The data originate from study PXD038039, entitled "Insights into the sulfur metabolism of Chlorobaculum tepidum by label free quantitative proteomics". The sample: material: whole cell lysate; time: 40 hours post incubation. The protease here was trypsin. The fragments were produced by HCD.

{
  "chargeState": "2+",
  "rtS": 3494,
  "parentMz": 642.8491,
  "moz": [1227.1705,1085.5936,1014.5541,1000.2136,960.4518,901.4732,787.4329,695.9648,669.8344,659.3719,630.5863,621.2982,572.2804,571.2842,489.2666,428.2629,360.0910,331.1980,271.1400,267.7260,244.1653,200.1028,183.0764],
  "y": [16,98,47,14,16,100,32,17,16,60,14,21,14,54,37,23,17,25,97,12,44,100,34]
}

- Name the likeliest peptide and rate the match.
  AQALNQGLGTSPK [secure, 99%]

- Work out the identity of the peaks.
  183.0764 = b2-NH3 | 200.1028 = b2 | 244.1653 = y2 | 271.1400 = b3 | 331.1980 = y3 | 489.2666 = y5 | 659.3719 = y7 | 787.4329 = y8 | 901.4732 = y9 | 1014.5541 = y10 | 1085.5936 = y11

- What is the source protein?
  Polysulfide reductase, subunit B, putative (CT0495, Q8KF37), residues 181 to 193.

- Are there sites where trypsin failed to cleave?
  Zero missed sites.

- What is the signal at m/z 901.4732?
  m/z 901.4732 is labelled y9, which refers to the last 9 residues (NQGLGTSPK), charge 1+.

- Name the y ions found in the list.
  y2, y3, y5, y7, y8, y9, y10 and y11.